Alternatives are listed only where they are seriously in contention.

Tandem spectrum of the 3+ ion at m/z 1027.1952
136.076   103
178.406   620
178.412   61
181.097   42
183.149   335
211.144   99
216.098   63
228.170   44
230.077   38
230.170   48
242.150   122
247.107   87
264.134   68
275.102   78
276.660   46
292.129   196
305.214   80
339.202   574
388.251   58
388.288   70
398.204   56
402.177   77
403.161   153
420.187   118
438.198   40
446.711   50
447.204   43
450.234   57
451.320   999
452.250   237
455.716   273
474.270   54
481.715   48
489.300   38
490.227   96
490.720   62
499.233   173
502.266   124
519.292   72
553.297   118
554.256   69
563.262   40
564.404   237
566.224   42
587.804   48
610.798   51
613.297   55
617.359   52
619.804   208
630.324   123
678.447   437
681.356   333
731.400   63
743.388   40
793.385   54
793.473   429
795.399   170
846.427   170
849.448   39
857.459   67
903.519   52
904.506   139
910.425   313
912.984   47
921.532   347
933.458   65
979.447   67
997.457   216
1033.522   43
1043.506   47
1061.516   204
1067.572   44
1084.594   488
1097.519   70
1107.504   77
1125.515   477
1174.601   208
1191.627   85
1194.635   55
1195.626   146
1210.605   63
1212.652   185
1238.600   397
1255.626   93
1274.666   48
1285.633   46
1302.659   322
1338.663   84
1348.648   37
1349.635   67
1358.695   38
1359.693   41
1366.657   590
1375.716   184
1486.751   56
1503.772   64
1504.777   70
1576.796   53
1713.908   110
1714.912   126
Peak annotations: 451.320 is y1, 564.404 is y2, 678.447 is y3, 793.473 is y4, 921.532 is y5, 1084.594 is y6, 1212.652 is y7, 1375.716 is y8, 1503.772 is y9, 1713.908 is y11, 857.459 is y11²⁺, 452.250 is b1, 553.297 is b2, 681.356 is b3, 795.399 is b4, 910.425 is b5, 997.457 is b6, 1125.515 is b7, 1238.600 is b8, 1366.657 is b9, 1576.796 is b11, 903.519 is y5-H2O, 904.506 is y5-NH3, 1067.572 is y6-NH3, 1194.635 is y7-H2O, 1195.626 is y7-NH3, 1358.695 is y8-NH3, 1486.751 is y9-NH3, 743.388 is y9-H2O²⁺, 912.984 is y12-NH3²⁺, 1255.626 is y18-NH3²⁺, 489.300 is b2-CH4SO, 617.359 is b3-CH4SO, 731.400 is b4-CH4SO, 846.427 is b5-CH4SO, 933.458 is b6-CH4SO, 979.447 is b6-H2O, 1061.516 is b7-CH4SO, 1107.504 is b7-H2O, 1174.601 is b8-CH4SO, 1302.659 is b9-CH4SO, 1348.648 is b9-H2O, 1349.635 is b9-NH3, 1097.519 is a7, 1210.605 is a8, 1338.663 is a9, 183.149 is internal PI-CO, 211.144 is internal PI, 216.098 is internal SQ, 230.077 is internal ND, 242.150 is internal QL, 264.134 is internal QY-CO, 292.129 is internal QY, 339.202 is internal LQP, 420.187 is internal QYQ, 502.266 is internal PIQY, 630.324 is internal PIQYQ, 793.385 is internal PIQYQY, 136.076 is immonium Y, 305.214 is cleaved tag, 1359.693 is y8-NH3 isotope, 1504.777 is y9 isotope, 1714.912 is y11 isotope
Likeliest peptide: (+304.21)-M(+15.99)TQNDSQLQPIQYQYQDNIK(+304.21) (confidence 99%)
Modifications: a TMTpro tag on the N-terminus, oxidation on M1 and a TMTpro tag on K20
Mass error: +2.0 ppm
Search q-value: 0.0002
Protein match: Chromosome-associated kinesin KIF4A (KIF4A, O95239)
Taxon: Homo sapiens
Neutral mass: 3078.564 Da

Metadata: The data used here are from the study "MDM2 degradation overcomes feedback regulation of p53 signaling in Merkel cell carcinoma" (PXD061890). Organism of origin: Homo sapiens. Proteolysis: trypsin. Spectra were acquired by HCD fragmentation; the instrument was Orbitrap Fusion Lumos.